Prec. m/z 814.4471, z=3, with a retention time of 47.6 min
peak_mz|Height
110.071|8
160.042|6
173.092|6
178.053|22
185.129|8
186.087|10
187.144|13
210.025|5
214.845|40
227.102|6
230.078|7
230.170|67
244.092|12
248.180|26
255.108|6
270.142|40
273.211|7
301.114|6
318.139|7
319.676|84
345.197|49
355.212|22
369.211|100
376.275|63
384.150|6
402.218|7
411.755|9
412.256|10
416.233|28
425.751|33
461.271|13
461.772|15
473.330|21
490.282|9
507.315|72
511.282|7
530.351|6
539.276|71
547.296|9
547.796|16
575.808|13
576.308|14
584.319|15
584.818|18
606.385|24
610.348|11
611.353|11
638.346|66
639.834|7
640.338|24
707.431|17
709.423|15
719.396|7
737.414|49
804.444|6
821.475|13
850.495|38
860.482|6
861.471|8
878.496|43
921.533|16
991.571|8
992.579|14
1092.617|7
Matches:
  (+229.16)-N(+0.98)GHVVIAGDGQATLGNTVMK(+229.16) (confidence 0.99)
Modified residues: a TMT 6/10/11-plex tag on the N-terminus, deamidation on N1 and a TMT 6/10/11-plex tag on K20
Molecular formula: C99[13C]8H179N27[15N]2O33S
Calculated mass: 2440.3150 Da
Error: +1.8 ppm
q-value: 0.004
Observed mass: 2440.319 Da
Marked peaks:
mz,ion
369.211,b5(2+)
319.676,b4(2+)
507.315,y2
539.276,b3
230.170,intact tag
638.346,b4
376.275,y1
737.414,b5
345.197,b1
878.496,y6
270.142,b3(2+)
850.495,b6
425.751,b6(2+)
606.385,y3
707.431,y4
921.533,b7
709.423,a5
576.308,b10(2+) isotope
821.475,y5
575.808,b10(2+)
461.271,b7(2+)
244.092,int(AGD)
610.348,a4
186.087,int(GQ)
547.296,b9(2+)
110.071,imm(H)
861.471,y6-NH3
991.571,y7
185.129,int(IA)
402.218,b2
1092.617,y8
511.282,a3
639.834,b11(2+)
230.078,int(GDG)
719.396,b5-H2O
860.482,y6-H2O
804.444,y5-NH3
173.092,int(AT)
301.114,int(DGQ)

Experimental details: Cleaved with trypsin.